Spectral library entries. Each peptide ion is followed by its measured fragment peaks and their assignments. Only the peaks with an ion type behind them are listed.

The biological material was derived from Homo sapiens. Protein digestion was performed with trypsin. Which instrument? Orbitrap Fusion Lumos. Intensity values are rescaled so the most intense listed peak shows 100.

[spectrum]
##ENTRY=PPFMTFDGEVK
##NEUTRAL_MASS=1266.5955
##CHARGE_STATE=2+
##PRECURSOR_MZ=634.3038
|Mass|relative abundance|ion|
|:---|:---|:---|
|1170.543|56|y10|
|1121.492|16|b10|
|1093.505|9|a10|
|1073.493|68|y9|
|1022.424|85|b9|
|1004.410|8|b9-H2O|
|994.431|32|a9|
|926.423|82|y8|
|893.388|15|b8|
|836.362|52|b7|
|795.386|58|y7|
|721.332|13|b6|
|694.337|30|y6|
|585.778|29|y10++|
|574.268|21|b5|
|556.257|10|b5-H2O|
|547.272|22|y5|
|473.221|29|b4|
|449.167|8|int. FDGE|
|445.225|13|a4|
|432.245|63|y4|
|376.169|19|int. PFM|
|364.149|9|int. TFD|
|342.181|33|b3|
|302.098|10|int. DGE|
|246.181|95|y2|
|245.128|75|int. PF|
|228.170|10|y2-H2O|
|217.133|90|int. PF-CO|
|195.112|14|b2|
|187.071|10|int. GE|
|167.117|11|a2|
|147.112|100|y1|
|130.086|66|y1-NH3|
|129.102|74|y1-H2O|
|120.080|46|imm. F|
Conf.: confident

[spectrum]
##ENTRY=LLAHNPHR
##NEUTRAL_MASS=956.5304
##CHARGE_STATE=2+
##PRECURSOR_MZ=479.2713
|Mass|relative abundance|ion|
|:---|:---|:---|
|844.451|10|y7|
|731.368|100|y6|
|660.331|40|y5|
|549.316|16|b5|
|523.273|67|y4|
|435.270|7|b4|
|422.730|31|y7++|
|409.230|69|y3|
|407.276|11|a4|
|366.188|40|y6++|
|330.669|38|y5++|
|323.146|10|int. AHN|
|312.178|6|y2|
|252.107|11|int. HN|
|227.175|34|b2|
|209.102|20|int. AH|
|199.180|60|a2|
|181.108|5|int. AH-CO|
|175.118|28|y1|
|110.071|21|imm. H|
Conf.: confident

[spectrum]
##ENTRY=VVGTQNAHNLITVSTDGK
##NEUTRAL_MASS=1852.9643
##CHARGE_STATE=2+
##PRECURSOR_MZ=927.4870
|Mass|relative abundance|ion|
|:---|:---|:---|
|1184.626|56|y11|
|1147.617|73|b11|
|1047.556|35|y10|
|1034.531|55|b10|
|918.980|76|precursor-NH3++|
|877.960|27|y17++|
|828.419|56|y16++|
|707.355|70|y7|
|606.311|26|y6|
|507.240|100|y5|
|420.207|35|y4|
|204.134|72|y2|
|171.148|32|a2|
Conf.: confident

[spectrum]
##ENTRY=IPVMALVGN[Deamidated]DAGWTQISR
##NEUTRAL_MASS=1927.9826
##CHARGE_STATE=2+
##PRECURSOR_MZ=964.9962
|Mass|relative abundance|ion|
|:---|:---|:---|
|1488.747|34|y14|
|1417.720|29|y13|
|1304.613|78|y12|
|1205.558|100|y11|
|1148.524|31|y10|
|1033.509|28|y9|
|918.475|44|y8|
|512.292|69|b5|
|441.245|21|b4|
|399.203|50|int. PVMA|
|375.236|32|y3|
|328.169|33|int. PVM|
|262.150|33|y2|
|175.119|20|y1|
Conf.: confident